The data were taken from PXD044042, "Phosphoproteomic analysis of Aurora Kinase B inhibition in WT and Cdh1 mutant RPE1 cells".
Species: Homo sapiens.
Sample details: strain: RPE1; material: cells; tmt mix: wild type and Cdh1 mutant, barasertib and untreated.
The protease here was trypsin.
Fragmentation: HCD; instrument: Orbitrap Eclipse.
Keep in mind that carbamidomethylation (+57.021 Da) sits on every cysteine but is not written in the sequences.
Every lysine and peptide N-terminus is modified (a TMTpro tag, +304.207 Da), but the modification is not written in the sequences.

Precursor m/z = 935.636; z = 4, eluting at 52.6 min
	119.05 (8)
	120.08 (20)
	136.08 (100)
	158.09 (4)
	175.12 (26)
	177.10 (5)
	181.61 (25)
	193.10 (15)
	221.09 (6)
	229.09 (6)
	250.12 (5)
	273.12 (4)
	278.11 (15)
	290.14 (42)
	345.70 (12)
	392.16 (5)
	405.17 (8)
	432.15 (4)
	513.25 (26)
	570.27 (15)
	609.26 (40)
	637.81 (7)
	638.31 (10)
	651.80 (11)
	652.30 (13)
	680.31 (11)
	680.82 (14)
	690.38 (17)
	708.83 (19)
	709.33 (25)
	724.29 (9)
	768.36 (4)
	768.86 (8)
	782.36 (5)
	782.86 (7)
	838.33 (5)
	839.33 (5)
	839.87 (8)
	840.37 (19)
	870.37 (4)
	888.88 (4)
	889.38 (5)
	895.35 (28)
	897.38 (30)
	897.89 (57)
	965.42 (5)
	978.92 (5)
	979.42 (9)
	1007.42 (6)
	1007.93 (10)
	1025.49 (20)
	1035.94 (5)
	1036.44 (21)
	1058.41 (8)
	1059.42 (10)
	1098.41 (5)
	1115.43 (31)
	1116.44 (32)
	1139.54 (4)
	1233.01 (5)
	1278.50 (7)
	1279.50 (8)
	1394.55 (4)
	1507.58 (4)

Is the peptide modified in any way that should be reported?
No modifications to list.

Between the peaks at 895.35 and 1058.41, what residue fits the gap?
The separation is 163.06, consistent with tyrosine (Y) at residue mass 163.06.

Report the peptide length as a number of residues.
Residues: 32.

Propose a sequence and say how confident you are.
RGGDGYDGGYGGFDDYGGYNNYGYGNDGFDDR (prob. 0.99)

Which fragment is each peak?
| m/z | ion |
|---|---|
| 120.08 | F immonium |
| 136.08 | Y immonium |
| 158.09 | y_1-NH3 |
| 175.12 | y_1 |
| 193.10 | int GY-CO |
| 221.09 | int GY |
| 229.09 | int NN |
| 250.12 | int YN-CO |
| 273.12 | y_2-NH3 |
| 278.11 | int YN |
| 290.14 | y_2 |
| 345.70 | b_4++ |
| 392.16 | int YNN |
| 405.17 | y_3 |
| 513.25 | b_7++ |
| 570.27 | b_9++ |
| 609.26 | y_5 |
| 651.80 | b_10++ |
| 652.30 | b_10++ M+1 |
| 680.31 | b_11++ |
| 680.82 | b_11++ M+1 |
| 690.38 | b_4 |
| 708.83 | b_12++ |
| 709.33 | b_12++ M+1 |
| 724.29 | y_6 |
| 782.36 | b_13++ |
| 782.86 | b_13++ M+1 |
| 838.33 | y_7 |
| 839.87 | b_14++ |
| 895.35 | y_8 |
| 897.38 | b_15++ |
| 897.89 | b_15++ M+1 |
| 978.92 | b_16++ |
| 979.42 | b_16++ M+1 |
| 1007.42 | b_17++ |
| 1007.93 | b_17++ M+1 |
| 1025.49 | b_7 |
| 1035.94 | b_18++ |
| 1058.41 | y_9 |
| 1059.42 | y_9 M+1 |
| 1098.41 | y_10-NH3 |
| 1115.43 | y_10 |
| 1116.44 | y_10 M+1 |
| 1139.54 | b_9 |
| 1278.50 | y_11 |
| 1279.50 | y_11 M+1 |

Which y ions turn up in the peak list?
y1, y2, y3, y5, y6, y7, y8, y9, y10 and y11.

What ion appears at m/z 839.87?
That peak, m/z 839.87, is b_14++: the first 14 residues (RGGDGYDGGYGGFD), charge 2+.

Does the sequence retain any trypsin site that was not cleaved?
1, C-terminal to R1.

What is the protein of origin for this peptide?
Heterogeneous nuclear ribonucleoprotein H3 (HNRNPH3, P31942), residues 138 to 169.